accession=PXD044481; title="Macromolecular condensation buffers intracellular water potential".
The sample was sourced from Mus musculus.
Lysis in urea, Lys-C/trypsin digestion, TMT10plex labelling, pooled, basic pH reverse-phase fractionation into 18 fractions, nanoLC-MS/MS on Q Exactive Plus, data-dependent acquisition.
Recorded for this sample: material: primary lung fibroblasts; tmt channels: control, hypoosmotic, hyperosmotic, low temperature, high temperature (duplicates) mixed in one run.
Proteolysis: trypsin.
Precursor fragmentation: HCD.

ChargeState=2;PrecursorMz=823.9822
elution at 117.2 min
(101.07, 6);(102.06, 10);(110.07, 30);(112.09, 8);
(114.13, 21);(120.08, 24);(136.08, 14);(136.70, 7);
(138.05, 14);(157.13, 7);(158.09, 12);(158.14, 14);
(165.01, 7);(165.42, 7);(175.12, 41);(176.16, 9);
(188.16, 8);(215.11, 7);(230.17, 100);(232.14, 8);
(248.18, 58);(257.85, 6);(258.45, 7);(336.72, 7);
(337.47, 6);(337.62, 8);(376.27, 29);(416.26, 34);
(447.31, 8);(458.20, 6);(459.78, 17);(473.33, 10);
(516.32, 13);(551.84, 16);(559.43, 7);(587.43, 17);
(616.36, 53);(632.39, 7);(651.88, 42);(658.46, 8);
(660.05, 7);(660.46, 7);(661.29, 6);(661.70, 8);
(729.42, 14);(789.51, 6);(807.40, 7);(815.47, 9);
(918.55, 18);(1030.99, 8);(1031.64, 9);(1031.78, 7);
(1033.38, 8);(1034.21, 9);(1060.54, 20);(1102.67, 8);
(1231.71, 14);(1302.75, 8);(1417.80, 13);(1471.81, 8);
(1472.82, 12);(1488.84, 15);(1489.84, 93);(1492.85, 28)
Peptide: [+229.1629]-K[+229.1629]AMEIAEALGR (prob. 99%)
Modifications: a TMT 6/10/11-plex tag on the N-terminus and a TMT 6/10/11-plex tag on K1
Precursor mass error: -5.6 ppm
Intensity explained: 46%
Backbone bonds with an ion: 10 of 10
Observed mass: 1645.950 Da
Order taken from the database: none
Explained peaks: immonium E at 102.06, immonium R-17 at 112.09, y1-17 at 158.09, y1 at 175.12, y2-17 at 215.11, intact tag at 230.17, y2 at 232.14, y4 at 416.26, b5^2 at 516.32, b6^2 at 551.84, a1 at 559.43, b1 at 587.43, b7^2 at 616.36, b8^2 at 651.88, b2 at 658.46, y7 at 729.42, b3 at 789.51, precursor-17^2 at 815.47, b4 at 918.55, b5 at 1031.64, y10 at 1060.54, b6 at 1102.67, b7 at 1231.71, b8 at 1302.75